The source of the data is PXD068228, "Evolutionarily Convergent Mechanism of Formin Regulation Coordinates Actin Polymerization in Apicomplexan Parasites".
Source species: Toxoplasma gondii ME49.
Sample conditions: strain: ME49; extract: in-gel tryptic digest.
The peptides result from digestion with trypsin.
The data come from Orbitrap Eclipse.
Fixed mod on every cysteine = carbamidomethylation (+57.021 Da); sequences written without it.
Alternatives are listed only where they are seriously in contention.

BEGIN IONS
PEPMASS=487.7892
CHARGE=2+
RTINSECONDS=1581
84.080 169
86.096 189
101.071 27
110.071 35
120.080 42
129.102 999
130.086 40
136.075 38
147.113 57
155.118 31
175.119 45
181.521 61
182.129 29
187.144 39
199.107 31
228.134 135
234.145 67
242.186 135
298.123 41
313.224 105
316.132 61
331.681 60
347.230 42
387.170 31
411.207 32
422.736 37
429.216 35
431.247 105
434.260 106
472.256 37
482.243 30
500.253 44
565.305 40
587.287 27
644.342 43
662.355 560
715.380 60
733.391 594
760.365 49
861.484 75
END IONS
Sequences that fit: {"LKAPMSLSK": "very strong"}
Calculated mass: 973.5630 Da | Error: +0.8 ppm | Matched intensity: 83% | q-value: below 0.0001 | Source protein: Ribosomal protein RPL18 (RPL18, A0A125YRB1) | Location: 58-66 | Organism: Toxoplasma gondii
Ions assigned:
| m/z | ion |
|---|---|
| 147.113 | y1 |
| 234.145 | y2 |
| 347.230 | y3 |
| 434.260 | y4 |
| 565.305 | y5 |
| 662.355 | y6 |
| 331.681 | y6^2 |
| 733.391 | y7 |
| 861.484 | y8 |
| 431.247 | y8^2 |
| 242.186 | b2 |
| 313.224 | b3 |
| 129.102 | y1-H2O |
| 130.086 | y1-NH3 |
| 644.342 | y6-H2O |
| 715.380 | y7-H2O |
| 422.736 | y8-NH3^2 |
| 298.123 | internal PMS-H2O |
| 316.132 | internal PMS |
| 387.170 | internal APMS |
| 429.216 | internal PMSL |
| 84.080 | K-NH3 immonium |
| 86.096 | L/I immonium |